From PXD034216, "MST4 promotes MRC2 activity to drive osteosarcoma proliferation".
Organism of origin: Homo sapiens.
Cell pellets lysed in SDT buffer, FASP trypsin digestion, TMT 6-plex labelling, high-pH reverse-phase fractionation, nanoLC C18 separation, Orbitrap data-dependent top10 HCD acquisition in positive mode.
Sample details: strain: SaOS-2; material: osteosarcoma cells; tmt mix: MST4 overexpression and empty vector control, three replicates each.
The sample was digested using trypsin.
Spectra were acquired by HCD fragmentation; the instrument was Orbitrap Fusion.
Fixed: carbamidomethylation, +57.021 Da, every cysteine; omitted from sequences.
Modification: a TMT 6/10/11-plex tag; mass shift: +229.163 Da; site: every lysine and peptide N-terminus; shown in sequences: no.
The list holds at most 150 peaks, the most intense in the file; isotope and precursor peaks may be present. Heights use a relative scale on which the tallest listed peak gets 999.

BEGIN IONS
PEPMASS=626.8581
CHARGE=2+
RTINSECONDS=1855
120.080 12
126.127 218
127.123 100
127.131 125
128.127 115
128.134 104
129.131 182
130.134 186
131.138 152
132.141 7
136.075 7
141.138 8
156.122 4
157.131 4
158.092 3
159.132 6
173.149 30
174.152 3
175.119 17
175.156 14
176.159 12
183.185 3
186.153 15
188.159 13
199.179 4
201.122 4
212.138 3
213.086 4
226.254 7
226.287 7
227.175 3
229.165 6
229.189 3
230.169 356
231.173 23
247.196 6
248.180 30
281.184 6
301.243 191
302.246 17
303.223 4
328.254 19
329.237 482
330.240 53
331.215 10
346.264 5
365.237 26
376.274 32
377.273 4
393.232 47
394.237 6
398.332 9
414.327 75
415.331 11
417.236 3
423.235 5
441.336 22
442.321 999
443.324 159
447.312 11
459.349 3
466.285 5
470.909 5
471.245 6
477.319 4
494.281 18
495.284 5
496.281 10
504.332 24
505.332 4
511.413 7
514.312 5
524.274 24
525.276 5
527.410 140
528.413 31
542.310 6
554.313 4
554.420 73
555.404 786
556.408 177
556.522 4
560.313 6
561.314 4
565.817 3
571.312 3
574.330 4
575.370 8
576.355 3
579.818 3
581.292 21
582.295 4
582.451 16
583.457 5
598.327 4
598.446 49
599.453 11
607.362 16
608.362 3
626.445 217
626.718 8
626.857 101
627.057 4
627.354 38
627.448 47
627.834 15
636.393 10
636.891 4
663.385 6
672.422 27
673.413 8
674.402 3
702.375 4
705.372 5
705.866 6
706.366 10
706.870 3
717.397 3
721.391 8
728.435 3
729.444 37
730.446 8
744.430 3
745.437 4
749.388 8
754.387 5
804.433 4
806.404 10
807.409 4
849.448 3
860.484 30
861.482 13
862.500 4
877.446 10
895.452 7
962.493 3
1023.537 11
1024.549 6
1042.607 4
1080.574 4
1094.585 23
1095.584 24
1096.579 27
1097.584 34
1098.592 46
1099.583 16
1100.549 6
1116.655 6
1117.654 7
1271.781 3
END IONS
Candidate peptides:
#1 YMGPAGAK (good, 90%)
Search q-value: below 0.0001
From protein: DNA mismatch repair protein Msh2 (MSH2, P43246)
Taxon: Homo sapiens
Fragment annotation:
376.27  y_1 +K
447.31  y_2 +A
504.33  y_3 +G
575.37  y_4 +A
672.42  y_5 +P
729.44  y_6 +G
860.48  y_7 +M
393.23  b_1 +Y
524.27  b_2 +M
581.29  b_3 +G
749.39  b_5 +PA
806.40  b_6 +G
877.45  b_7 +A
365.24  a_1
496.28  a_2
721.39  a_5
849.45  a_7
626.86  precursor++
136.08  immonium Y
230.17  cleaved tag
126.13  reporter
127.12  reporter
127.13  reporter
128.13  reporter
128.13  reporter
129.13  reporter
130.13  reporter
131.14  reporter
132.14  reporter 13C
231.17  cleaved tag 13C
377.27  y_1 13C
394.24  b_1 13C
505.33  y_3 13C
525.28  b_2 13C
582.30  b_3 13C
627.35  precursor++ 13C
730.45  y_6 13C
807.41  b_6 13C
861.48  y_7 13C